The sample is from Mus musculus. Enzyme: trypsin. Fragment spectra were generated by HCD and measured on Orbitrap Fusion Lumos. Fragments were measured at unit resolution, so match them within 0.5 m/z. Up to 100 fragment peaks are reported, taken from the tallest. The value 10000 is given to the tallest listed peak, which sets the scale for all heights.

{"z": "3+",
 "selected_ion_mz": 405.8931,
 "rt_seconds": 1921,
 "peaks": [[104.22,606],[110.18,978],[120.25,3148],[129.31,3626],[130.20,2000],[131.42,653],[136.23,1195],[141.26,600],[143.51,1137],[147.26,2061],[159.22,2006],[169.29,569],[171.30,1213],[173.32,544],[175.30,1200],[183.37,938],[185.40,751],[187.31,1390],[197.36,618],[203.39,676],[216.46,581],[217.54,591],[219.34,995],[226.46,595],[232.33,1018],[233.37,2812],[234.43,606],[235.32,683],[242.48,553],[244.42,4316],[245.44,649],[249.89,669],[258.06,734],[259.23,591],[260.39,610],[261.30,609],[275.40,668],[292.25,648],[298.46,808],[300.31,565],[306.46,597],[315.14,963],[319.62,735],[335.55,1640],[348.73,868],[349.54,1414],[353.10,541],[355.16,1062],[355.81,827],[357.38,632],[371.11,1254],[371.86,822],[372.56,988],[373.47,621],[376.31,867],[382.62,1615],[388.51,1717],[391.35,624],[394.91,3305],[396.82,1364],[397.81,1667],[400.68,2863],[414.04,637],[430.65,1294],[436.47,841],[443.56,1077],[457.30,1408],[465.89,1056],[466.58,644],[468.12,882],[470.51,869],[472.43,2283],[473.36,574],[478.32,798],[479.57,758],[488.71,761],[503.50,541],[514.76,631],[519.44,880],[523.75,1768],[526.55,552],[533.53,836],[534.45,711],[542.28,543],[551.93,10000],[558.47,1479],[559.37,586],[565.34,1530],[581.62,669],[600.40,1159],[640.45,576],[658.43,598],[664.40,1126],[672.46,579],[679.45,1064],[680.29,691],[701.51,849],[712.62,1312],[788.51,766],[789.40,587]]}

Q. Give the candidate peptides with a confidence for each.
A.
  LGDAASTKPSIR | 0.99

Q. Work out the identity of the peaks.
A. {"y1": 175.30, "y4": 472.43, "y5": 600.40, "y6": 701.51, "y7": 788.51, "y7 2+": 394.91, "y8 2+": 430.65, "y9 2+": 465.89, "y11 2+": 551.93, "b2": 171.30, "y4 iso1": 473.36}

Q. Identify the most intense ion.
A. At m/z 551.93 the ion is y11 2+, which denotes the last 11 residues (GDAASTKPSIR), charge 2+.

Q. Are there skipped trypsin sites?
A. No, none.

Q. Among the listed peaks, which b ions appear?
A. b2.